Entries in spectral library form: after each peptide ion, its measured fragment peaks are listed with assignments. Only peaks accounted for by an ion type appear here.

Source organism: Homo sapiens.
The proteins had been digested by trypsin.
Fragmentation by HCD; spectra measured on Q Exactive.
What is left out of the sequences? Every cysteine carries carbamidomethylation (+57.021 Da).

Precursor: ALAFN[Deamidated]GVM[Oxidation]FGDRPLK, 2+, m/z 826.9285
[120.08,36] imm F; [129.10,34] y1-H2O; [130.09,13] y1-NH3;
[147.11,28] y1; [157.13,51] a2; [185.13,100] b2;
[256.17,96] b3; [304.13,34] int(GVM[Oxidation]); [357.25,12] y3;
[513.35,27] y4; [536.30,15] y10-CH4SO++; [568.30,41] y10++;
[593.82,25] y11-CH4SO++; [625.82,41] y11++; [667.35,21] y12-CH4SO++;
[685.40,26] y6; [699.35,46] y12++; [702.87,18] y13-CH4SO++;
[734.87,29] y13++; [794.93,32] parent-CH4SO++; [832.47,23] y7;
[915.51,20] y8-CH4SO; [979.52,16] y8; [1071.60,21] y10-CH4SO;
[1135.60,25] y10; [1186.63,36] y11-CH4SO; [1250.63,53] y11;
[1333.70,11] y12-CH4SO; [1397.70,14] y12
P(correct): 0.99

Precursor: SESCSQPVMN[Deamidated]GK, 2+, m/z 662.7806
[129.10,26] y1-H2O; [133.04,10] imm C(cam); [147.11,13] y1;
[189.09,63] a2; [197.13,7] int(PV); [199.07,4] b2-H2O;
[204.14,27] y2; [216.10,6] int(SQ); [217.08,74] b2;
[220.08,8] int(SC-CO); [248.07,31] int(SC); [286.10,7] b3-H2O;
[304.12,20] b3; [319.16,74] y3; [335.10,4] int(SCS);
[376.13,6] int(CSQ); [432.19,7] y4-H2O; [443.20,24] int(PVMN[Deamidated]);
[446.14,10] b4-H2O; [450.20,46] y4; [463.16,10] int(SCSQ);
[646.32,100] y6; [757.36,14] y7-NH3; [774.38,7] y7;
[861.41,39] y8; [1021.44,15] y9; [1108.48,25] y10
P(correct): 0.99

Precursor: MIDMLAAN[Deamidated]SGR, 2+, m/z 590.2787
[158.09,10] y1-NH3; [175.12,37] y1; [217.14,100] a2;
[245.13,20] b2; [319.17,66] y3; [360.16,75] b3;
[434.20,24] y4; [491.20,8] b4; [505.24,33] y5;
[576.28,65] y6; [689.36,38] y7; [820.40,22] y8;
[935.43,70] y9
P(correct): 0.99

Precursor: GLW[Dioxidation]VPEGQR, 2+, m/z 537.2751
[143.12,25] a2; [158.09,2] y1-NH3; [171.11,24] b2;
[175.12,14] y1; [199.11,3] int(PE-CO); [227.10,4] int(PE);
[293.65,6] y5++; [360.20,10] y3; [361.19,6] a3;
[389.18,47] b3; [489.24,2] y4; [568.29,3] y5-H2O;
[569.27,4] y5-NH3; [586.30,100] y5; [685.37,17] y6;
[886.41,5] y7-NH3; [903.44,11] y7
P(correct): 0.90